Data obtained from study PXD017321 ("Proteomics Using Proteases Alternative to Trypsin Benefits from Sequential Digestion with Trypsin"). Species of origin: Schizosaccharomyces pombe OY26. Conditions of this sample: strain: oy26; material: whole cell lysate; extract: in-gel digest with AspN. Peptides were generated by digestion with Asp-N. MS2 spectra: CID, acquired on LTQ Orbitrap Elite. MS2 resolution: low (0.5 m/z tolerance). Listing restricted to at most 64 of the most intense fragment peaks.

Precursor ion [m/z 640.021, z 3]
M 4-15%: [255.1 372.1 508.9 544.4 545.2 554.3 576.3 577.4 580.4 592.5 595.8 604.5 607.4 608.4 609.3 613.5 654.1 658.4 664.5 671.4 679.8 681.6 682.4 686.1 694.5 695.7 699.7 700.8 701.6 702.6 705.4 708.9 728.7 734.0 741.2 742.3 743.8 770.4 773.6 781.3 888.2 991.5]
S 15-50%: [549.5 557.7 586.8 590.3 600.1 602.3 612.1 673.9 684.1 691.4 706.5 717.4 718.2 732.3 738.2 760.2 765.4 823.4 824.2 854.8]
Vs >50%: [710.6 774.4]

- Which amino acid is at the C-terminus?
  K, that is, lysine.

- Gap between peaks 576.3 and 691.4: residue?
  The gap is 115.1, which matches aspartate (D), residue mass 115.0.

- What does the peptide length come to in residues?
  Residues: 18.

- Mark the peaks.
  y6 = 576.3, y7 = 691.4, y10 = 991.5, y13^2+ = 673.9, y14^2+ = 717.4, y15^2+ = 774.4, y16^3+ = 549.5, y17^2+ = 888.2, b3 = 372.1, b2-H2O = 255.1, b5-H2O = 554.3

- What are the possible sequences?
  [Acetyl]-TEVISNKITAKDGATSLK
Estimated confidence: firm

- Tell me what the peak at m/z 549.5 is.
  The signal at m/z 549.5 corresponds to y16^3+, namely the last 16 residues (VISNKITAKDGATSLK), charge 3+.

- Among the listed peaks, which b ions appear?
  b3.

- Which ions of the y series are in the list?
  y6, y7, y10, y13, y14, y15, y16 and y17.

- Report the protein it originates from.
  Myosin type-2 heavy chain 1 (myo2, Q9USI6), residues 2 to 19.